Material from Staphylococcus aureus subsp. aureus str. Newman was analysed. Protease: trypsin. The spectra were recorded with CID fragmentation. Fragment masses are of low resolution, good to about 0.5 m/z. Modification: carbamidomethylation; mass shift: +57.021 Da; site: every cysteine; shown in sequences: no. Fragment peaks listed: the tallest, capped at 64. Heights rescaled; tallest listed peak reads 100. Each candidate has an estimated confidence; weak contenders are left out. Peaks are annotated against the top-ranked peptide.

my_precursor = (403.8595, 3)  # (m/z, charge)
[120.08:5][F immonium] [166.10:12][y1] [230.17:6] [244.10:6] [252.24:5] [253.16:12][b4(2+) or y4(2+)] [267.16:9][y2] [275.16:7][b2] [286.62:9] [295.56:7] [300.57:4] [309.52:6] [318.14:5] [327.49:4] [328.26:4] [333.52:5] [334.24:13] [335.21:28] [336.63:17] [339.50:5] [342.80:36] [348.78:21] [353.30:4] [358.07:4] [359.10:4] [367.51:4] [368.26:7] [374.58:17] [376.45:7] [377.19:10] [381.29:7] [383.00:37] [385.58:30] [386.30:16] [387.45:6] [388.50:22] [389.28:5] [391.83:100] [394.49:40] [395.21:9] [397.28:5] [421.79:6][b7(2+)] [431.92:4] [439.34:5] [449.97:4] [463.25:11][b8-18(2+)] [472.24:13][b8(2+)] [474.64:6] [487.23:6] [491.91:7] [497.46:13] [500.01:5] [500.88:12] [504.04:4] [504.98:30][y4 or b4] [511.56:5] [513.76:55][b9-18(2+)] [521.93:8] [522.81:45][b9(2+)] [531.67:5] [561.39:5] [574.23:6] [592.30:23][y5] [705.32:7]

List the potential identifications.
HHETISHTTF
Est. probability: 99%

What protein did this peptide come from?
Phosphoesterase (NWMN_1065, A0A0H3K885), residues 158 to 167.

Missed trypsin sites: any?
Missed cleavages: none.